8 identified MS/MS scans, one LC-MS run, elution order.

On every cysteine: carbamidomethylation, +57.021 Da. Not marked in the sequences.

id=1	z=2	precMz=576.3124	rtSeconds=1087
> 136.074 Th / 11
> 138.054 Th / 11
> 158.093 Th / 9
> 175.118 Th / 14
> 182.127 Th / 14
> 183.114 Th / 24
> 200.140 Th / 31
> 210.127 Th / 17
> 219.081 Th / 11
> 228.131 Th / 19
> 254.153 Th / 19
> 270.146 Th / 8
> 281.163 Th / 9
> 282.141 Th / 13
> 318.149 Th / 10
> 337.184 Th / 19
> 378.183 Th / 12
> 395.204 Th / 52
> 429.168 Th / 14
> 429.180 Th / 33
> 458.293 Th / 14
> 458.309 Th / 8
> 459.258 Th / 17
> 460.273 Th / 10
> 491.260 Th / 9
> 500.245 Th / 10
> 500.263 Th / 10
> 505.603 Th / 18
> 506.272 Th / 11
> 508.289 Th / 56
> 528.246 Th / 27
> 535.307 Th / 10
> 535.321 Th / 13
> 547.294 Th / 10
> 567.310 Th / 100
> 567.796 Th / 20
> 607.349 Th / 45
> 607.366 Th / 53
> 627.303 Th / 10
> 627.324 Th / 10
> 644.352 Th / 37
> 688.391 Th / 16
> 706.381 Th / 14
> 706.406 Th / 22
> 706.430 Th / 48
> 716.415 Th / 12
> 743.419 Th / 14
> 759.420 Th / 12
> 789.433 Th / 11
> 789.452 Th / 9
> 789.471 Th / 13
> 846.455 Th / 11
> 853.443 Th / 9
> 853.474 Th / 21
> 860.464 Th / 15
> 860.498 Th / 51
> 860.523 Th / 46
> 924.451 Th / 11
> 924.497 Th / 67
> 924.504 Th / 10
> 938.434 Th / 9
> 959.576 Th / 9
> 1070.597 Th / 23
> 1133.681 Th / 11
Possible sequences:
1) QVAM[+15.9949]VVLGYR | 0.99
Annotated peaks:
175.118: y1
395.204: y3
508.289: y4
607.349: y5
706.430: y6
853.474: y7
924.497: y8
228.131: b2
644.352: b6
158.093: y1-NH3
378.183: y3-NH3
491.260: y4-NH3
789.471: y7-CH4SO
860.498: y8-CH4SO
959.576: y9-CH4SO
210.127: b2-H2O
281.163: b3-H2O
282.141: b3-NH3
429.180: b4-NH3
528.246: b5-NH3
627.324: b6-NH3
200.140: a2
567.310: parent-H2O 2+
567.796: parent-NH3 2+
219.081: internal AM[+15.9949]
318.149: internal VAM[+15.9949]
459.258: internal M[+15.9949]VVL
136.074: Y immonium

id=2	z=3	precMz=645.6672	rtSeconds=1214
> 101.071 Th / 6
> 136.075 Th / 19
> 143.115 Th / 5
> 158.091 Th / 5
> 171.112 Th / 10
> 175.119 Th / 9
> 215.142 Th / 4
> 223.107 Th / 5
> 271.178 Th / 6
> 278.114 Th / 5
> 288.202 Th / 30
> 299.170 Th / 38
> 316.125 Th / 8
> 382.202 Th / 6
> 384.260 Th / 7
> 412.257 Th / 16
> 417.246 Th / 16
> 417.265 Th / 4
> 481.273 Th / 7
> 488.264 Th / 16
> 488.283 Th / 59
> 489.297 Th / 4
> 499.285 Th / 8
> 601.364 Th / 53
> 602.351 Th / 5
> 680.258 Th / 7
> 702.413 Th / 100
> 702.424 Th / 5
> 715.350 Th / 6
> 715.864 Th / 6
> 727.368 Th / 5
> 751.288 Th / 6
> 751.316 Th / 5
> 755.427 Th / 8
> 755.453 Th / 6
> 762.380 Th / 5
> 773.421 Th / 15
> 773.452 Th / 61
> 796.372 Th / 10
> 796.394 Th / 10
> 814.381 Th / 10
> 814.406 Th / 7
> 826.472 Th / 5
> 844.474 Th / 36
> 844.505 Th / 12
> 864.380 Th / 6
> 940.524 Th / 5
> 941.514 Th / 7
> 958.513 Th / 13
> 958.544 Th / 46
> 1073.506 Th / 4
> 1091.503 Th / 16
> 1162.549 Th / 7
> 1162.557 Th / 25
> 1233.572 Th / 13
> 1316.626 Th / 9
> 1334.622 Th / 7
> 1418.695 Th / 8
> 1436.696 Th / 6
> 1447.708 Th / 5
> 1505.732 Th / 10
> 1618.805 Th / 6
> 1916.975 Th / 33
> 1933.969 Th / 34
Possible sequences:
1) VAQLSGGNSYNAATLAELR | 0.99
Annotated peaks:
175.119: y1
288.202: y2
417.246: y3
488.283: y4
601.364: y5
702.413: y6
773.452: y7
844.474: y8
958.544: y9
1436.696: y14
762.380: y15 2+
171.112: b2
299.170: b3
412.257: b4
499.285: b5
727.368: b8
814.406: b9
1091.503: b11
1162.549: b12
1233.572: b13
1334.622: b14
1447.708: b15
158.091: y1-NH3
755.453: y7-H2O
826.472: y8-H2O
940.524: y9-H2O
941.514: y9-NH3
1418.695: y14-H2O
1505.732: y15-H2O
1618.805: y16-H2O
481.273: b5-H2O
796.394: b9-H2O
1073.506: b11-H2O
1316.626: b14-H2O
143.115: a2
271.178: a3
384.260: a4
215.142: internal TL
278.114: internal YN
316.125: internal SGGN
101.071: Q immonium
136.075: Y immonium

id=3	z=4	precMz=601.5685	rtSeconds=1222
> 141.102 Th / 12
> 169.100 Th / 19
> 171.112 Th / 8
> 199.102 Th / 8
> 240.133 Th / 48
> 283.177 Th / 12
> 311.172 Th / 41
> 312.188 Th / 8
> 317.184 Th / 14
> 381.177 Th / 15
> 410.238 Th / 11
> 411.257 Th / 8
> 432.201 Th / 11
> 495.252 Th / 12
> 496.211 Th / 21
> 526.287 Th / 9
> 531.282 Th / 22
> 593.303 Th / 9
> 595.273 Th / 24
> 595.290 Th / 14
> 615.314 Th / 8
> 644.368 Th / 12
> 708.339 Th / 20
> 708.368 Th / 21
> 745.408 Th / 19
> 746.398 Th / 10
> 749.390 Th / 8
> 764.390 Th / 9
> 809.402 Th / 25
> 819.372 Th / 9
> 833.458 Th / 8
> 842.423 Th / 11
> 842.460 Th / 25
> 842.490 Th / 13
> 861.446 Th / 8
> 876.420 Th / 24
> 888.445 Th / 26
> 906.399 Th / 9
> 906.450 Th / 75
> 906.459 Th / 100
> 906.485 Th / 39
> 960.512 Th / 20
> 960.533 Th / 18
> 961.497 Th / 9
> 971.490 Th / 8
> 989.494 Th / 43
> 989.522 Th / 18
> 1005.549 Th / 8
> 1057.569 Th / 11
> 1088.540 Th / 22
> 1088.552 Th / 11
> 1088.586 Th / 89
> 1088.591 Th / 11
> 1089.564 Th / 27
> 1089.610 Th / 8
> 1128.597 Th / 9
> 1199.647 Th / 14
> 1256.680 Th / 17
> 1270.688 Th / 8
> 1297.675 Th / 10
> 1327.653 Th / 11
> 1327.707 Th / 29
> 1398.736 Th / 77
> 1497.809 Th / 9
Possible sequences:
1) AGPPTVHSEIVPAAAVPTLVDM[+15.9949]SK | 0.99
Annotated peaks:
381.177: y3
496.211: y4
595.273: y5
708.368: y6
809.402: y7
906.459: y8
1005.549: y9
1089.564: y21 2+
876.420: b9
989.494: b10
495.252: b10 2+
1088.586: b11
593.303: b12 2+
1256.680: b13
1327.707: b14
1398.736: b15
1497.809: b16
749.390: b16 2+
317.184: y3-CH4SO
531.282: y5-CH4SO
644.368: y6-CH4SO
745.408: y7-CH4SO
842.460: y8-CH4SO
888.445: y8-H2O
1297.675: y13-H2O
1057.569: y21-CH4SO 2+
971.490: b10-H2O
961.497: a10
141.102: internal PA-CO
169.100: internal PA
171.112: internal AV
240.133: internal PAA
311.172: internal PAAA
312.188: internal PTL
410.238: internal PAAAV
411.257: internal VPTL
526.287: internal PTLVD

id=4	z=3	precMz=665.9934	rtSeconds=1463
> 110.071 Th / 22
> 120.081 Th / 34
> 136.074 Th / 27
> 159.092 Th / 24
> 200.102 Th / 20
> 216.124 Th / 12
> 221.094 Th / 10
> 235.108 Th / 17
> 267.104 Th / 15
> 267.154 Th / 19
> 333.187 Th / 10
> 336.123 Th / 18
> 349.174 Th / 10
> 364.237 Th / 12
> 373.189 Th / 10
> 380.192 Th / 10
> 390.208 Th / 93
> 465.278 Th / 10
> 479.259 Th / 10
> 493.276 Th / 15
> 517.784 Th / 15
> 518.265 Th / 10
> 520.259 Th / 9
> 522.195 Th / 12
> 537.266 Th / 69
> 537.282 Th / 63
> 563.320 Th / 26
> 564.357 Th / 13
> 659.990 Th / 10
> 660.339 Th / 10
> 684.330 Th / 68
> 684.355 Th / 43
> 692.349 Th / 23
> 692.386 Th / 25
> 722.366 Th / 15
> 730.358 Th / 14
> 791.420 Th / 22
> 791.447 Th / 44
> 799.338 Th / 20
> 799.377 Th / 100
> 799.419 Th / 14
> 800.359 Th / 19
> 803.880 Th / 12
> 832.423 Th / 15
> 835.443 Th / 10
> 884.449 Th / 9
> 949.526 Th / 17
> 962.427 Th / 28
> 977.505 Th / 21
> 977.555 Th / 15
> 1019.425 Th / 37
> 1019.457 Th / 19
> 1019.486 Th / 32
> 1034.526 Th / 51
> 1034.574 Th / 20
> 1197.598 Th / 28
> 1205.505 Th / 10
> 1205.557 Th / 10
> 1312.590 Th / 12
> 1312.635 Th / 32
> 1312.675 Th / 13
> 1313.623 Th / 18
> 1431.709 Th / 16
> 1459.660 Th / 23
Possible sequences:
1) AQLLHEVWGYDFFGGTR | 0.99
Annotated peaks:
333.187: y3
390.208: y4
537.282: y5
684.355: y6
799.377: y7
962.427: y8
1019.457: y9
1205.557: y10
200.102: b2
563.320: b5
692.386: b6
791.447: b7
977.505: b8
1034.526: b9
517.784: b9 2+
1197.598: b10
1312.635: b11
1459.660: b12
730.358: b12 2+
803.880: b13 2+
832.423: b14 2+
373.189: y4-NH3
520.259: y5-NH3
949.526: a8
1431.709: a12
659.990: parent-H2O 3+
660.339: parent-NH3 3+
221.094: internal GY
267.104: internal HE
336.123: internal GYD
364.237: internal LLH
380.192: internal LHE
479.259: internal LHEV
493.276: internal LLHE
522.195: internal WGYD
110.071: H immonium
120.081: F immonium
136.074: Y immonium
159.092: W immonium
1313.623: b11 isotope

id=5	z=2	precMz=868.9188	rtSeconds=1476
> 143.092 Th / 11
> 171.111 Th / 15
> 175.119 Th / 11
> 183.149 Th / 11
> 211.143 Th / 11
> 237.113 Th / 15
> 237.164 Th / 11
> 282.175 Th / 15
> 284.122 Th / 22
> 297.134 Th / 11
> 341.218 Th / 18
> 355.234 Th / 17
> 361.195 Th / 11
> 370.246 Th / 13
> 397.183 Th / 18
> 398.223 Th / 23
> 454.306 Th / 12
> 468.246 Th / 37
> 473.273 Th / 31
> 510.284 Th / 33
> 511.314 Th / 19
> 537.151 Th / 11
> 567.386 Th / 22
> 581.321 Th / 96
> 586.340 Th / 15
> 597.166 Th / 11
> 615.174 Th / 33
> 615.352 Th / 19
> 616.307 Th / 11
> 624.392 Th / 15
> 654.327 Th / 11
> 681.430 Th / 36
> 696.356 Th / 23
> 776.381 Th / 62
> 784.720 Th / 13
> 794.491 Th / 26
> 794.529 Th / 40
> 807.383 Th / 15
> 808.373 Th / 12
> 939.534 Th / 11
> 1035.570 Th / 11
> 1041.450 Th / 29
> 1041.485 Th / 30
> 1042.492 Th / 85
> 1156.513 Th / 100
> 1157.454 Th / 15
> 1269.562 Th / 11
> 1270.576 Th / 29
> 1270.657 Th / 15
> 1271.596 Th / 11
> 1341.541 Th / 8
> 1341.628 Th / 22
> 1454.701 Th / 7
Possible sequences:
1) ADPLAIDPYAEVFCR | 0.90
Annotated peaks:
175.119: y1
1041.485: y8
1269.562: y10
284.122: b3
468.246: b5
581.321: b6
696.356: b7
1156.513: b11
282.175: internal PLA
510.284: internal PLAID

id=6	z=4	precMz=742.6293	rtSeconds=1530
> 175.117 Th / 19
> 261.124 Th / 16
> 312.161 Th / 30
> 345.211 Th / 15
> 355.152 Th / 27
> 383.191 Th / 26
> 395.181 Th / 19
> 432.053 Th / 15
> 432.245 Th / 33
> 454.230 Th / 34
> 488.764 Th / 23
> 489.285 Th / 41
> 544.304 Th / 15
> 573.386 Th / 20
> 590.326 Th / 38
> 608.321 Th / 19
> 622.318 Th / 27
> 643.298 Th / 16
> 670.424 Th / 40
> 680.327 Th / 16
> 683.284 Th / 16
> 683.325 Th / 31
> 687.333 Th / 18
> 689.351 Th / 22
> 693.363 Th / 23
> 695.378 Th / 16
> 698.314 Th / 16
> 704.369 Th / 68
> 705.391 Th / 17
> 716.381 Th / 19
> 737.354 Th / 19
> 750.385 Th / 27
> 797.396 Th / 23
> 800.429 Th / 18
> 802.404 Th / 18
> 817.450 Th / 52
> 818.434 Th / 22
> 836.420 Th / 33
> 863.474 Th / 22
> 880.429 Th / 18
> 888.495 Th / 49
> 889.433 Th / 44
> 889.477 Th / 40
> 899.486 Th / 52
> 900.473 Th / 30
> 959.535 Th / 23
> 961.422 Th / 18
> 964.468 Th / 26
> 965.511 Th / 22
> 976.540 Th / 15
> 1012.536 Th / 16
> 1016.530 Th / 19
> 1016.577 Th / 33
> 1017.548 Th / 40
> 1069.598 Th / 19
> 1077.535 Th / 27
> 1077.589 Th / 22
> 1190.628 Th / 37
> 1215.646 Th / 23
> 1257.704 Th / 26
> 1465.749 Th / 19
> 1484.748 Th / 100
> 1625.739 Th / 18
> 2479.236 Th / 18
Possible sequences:
1) VDPAADPAVAGLLGCGVM[+15.9949]AGLGAAINTGGVTR | 0.99
Annotated peaks:
175.117: y1
432.245: y4
489.285: y5
590.326: y6
704.369: y7
817.450: y8
888.495: y9
959.535: y10
1016.530: y11
1257.704: y14
889.433: y19 2+
312.161: b3
383.191: b4
454.230: b5
737.354: b8
836.420: b9
964.468: b11
1077.535: b12
1190.628: b13
2479.236: b27
687.333: y7-NH3
800.429: y8-NH3
880.429: y19-H2O 2+
818.434: b9-H2O

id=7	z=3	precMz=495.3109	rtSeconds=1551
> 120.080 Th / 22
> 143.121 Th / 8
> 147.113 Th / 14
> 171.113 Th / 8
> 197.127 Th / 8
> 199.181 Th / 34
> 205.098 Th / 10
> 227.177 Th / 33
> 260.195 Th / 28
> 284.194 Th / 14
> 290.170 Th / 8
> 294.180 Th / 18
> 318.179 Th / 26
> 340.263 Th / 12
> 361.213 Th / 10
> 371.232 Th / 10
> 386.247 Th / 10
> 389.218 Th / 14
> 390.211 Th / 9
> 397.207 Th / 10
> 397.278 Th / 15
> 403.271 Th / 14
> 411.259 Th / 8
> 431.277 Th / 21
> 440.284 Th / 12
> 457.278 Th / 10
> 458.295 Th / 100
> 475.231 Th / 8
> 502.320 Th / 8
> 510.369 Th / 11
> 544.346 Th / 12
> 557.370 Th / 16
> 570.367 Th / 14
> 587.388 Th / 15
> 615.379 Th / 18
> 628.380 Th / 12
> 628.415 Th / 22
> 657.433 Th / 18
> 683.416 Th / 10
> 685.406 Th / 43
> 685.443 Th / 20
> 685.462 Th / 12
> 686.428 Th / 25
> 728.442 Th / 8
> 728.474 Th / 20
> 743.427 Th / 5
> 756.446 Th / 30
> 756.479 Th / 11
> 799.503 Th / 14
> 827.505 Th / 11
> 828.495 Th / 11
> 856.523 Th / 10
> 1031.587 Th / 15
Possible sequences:
1) LLLIGFAAGAVPTLK | 0.99
Annotated peaks:
147.113: y1
260.195: y2
458.295: y4
557.370: y5
628.415: y6
685.406: y7
756.446: y8
827.505: y9
1031.587: y11
227.177: b2
340.263: b3
510.369: b5
657.433: b6
728.474: b7
799.503: b8
856.523: b9
440.284: y4-H2O
199.181: a2
143.121: internal IG-CO
171.113: internal IG
197.127: internal VP
205.098: internal GF
284.194: internal LIG
318.179: internal IGF
389.218: internal IGFA
397.278: internal LLIG
411.259: internal VPTL
120.080: F immonium
828.495: y9 isotope

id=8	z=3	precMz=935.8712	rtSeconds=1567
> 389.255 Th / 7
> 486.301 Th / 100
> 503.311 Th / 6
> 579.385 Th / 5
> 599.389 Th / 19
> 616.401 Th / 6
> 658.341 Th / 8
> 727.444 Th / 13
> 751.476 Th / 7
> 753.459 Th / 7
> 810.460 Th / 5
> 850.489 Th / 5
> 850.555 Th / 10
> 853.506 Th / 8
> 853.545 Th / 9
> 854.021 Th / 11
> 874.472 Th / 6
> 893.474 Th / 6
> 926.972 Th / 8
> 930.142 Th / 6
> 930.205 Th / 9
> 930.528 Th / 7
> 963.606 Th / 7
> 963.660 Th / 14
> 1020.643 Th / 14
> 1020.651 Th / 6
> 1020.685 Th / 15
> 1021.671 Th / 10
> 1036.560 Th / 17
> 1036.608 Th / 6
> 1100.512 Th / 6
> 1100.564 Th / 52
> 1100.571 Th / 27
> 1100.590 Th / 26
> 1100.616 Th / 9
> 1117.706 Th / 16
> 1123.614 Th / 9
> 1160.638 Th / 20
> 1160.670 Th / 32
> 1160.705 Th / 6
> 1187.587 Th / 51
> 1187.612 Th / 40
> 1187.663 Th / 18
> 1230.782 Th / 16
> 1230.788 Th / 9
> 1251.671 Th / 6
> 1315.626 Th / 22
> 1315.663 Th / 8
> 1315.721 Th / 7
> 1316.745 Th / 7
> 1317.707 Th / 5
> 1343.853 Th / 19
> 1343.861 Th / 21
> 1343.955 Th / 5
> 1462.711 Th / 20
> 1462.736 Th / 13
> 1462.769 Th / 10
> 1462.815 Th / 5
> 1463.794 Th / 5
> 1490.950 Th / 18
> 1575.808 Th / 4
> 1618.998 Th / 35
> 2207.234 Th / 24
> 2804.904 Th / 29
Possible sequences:
1) LIRPVATVLGPLLFQSPEM[+15.9949]GALPTLR | 0.99
Annotated peaks:
389.255: y3
486.301: y4
599.389: y5
727.444: y7
874.472: y8
1100.571: y10
1187.612: y11
1315.663: y12
658.341: y12 2+
1462.736: y13
1575.808: y14
893.474: y16 2+
579.385: b5
751.476: b7
850.555: b8
963.660: b9
1020.651: b10
1117.706: b11
1230.788: b12
1343.861: b13
1490.950: b14
1618.998: b15
853.506: b16 2+
2207.234: b21
1160.670: b22 2+
1123.614: y11-CH4SO
1251.671: y12-CH4SO
930.205: parent-NH3 3+
854.021: b16 2+ isotope
930.528: parent-NH3 3+ isotope

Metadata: Recorded for this sample: organism: Mycobacterium bovis BCG; medium: Sauton medium; extract: SDS-PAGE gel band, in-gel trypsin digest. Proteolysis was carried out with trypsin. Instrument | TripleTOF 5600.